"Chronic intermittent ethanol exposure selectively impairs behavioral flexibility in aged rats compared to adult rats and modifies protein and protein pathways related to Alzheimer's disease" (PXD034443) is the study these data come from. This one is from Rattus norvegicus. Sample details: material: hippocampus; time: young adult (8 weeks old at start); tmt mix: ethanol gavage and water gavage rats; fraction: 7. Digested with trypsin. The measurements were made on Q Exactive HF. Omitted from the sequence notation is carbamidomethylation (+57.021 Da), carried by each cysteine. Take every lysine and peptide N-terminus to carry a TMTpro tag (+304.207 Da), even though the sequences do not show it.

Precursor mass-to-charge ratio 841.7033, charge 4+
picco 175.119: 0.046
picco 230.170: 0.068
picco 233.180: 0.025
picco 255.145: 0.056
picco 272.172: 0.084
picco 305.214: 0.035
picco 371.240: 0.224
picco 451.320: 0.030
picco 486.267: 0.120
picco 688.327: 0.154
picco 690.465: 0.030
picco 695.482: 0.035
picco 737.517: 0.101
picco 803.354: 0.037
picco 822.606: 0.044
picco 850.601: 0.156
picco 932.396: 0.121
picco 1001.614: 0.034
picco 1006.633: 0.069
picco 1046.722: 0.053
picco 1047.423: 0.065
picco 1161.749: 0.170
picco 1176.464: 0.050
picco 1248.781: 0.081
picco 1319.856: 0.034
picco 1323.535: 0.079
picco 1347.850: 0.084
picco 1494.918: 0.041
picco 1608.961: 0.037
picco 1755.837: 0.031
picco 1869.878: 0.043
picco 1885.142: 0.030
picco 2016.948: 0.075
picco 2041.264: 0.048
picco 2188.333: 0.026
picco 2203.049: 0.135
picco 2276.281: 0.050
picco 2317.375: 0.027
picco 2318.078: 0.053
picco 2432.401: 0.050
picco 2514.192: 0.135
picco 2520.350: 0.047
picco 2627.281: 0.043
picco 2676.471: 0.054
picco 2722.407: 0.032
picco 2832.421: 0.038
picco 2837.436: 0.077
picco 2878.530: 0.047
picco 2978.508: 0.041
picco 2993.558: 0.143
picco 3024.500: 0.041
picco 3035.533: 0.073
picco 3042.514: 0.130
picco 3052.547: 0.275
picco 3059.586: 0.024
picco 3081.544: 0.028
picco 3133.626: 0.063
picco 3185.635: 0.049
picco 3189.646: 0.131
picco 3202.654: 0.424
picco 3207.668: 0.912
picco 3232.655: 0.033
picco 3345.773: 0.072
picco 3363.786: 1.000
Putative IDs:
- KLPVDSVFNKFEDEDSDDVPR (very strong)
Modifications: only the fixed ones
Elemental formula: C131[13C]21H238N30[15N]6O48
Theoretical neutral mass: 3362.7816 Da
Mass error: +0.7 ppm
Bonds covered: 18 of 20
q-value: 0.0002
Measured neutral mass: 3362.784 Da
Ions assigned: 175.12 (y1), 255.15 (y2-NH3), 272.17 (y2), 305.21 (tag ion), 371.24 (y3), 486.27 (y4), 688.33 (y6), 737.52 (b1), 803.35 (y7), 822.61 (a2), 850.60 (b2), 932.40 (y8), 1046.72 (b4), 1047.42 (y9), 1161.75 (b5), 1176.46 (y10), 1248.78 (b6), 1319.86 (a7), 1323.54 (y11), 1347.85 (b7), 1494.92 (b8), 1608.96 (b9), 1755.84 (y12), 1869.88 (y13), 2016.95 (y14), 2041.26 (b10), 2188.33 (b11), 2203.05 (y16), 2317.38 (b12), 2318.08 (y17), 2432.40 (b13), 2514.19 (y19), 2627.28 (y20), 2676.47 (b15), 2878.53 (b17), 2993.56 (b18), 3363.79 (precursor)